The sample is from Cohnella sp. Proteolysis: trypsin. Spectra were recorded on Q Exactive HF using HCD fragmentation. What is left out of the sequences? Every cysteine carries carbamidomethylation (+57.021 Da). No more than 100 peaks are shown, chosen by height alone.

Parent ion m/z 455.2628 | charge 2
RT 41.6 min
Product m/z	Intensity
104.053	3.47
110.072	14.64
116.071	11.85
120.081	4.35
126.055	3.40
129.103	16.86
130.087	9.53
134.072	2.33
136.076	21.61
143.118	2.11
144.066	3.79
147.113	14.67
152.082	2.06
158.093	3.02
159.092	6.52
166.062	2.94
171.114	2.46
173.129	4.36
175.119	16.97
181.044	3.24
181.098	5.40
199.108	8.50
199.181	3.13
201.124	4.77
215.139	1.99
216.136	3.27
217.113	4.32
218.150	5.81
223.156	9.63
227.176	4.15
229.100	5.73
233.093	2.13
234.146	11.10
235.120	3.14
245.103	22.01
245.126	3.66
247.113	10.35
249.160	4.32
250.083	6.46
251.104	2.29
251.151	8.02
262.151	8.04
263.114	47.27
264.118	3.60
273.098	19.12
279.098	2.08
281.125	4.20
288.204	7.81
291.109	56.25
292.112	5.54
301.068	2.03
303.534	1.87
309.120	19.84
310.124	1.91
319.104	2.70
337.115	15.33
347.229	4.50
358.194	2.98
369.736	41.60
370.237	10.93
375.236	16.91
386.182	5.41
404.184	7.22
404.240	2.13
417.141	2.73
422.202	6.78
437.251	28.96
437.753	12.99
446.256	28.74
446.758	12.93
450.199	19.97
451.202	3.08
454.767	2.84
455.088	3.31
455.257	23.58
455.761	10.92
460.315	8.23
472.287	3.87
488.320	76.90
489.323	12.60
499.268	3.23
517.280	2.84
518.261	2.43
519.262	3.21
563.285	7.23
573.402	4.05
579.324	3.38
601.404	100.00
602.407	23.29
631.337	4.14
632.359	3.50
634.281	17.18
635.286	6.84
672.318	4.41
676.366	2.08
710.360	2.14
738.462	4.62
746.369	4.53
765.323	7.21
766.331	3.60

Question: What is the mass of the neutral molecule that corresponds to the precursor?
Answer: M = (m/z − 1.00728) × 2 = 908.511 Da.

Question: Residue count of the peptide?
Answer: 7 residues in total.

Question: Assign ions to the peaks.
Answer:
immonium H: 110.072
a1: 144.066
y1-NH3: 158.093
int. LS-CO: 173.129
y1: 175.119
int. IL-CO: 199.181
int. LS: 201.124
int. HI-CO: 223.156
int. IL: 227.176
y2-NH3: 245.126
int. HI: 251.151
y2: 262.151
a2: 281.125
b2-H2O: 291.109
b2-H2O isotope: 292.112
b2: 309.120
b2 isotope: 310.124
y6++: 369.736
y6++ isotope: 370.237
y3: 375.236
b3: 422.202
parent-H2O++: 446.256
parent-H2O++ isotope: 446.758
y4: 488.320
y4 isotope: 489.323
b4-H2O: 517.280
y5: 601.404
y5 isotope: 602.407
y6: 738.462

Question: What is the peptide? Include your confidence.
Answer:
#1 [Acetyl]-EHILLSR	strong, 90%

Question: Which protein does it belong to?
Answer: Elongation factor Tu (tuf, A0A3D9HUE5, Cohnella phaseoli), residues 119 to 125.

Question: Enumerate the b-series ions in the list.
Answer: b2 and b3.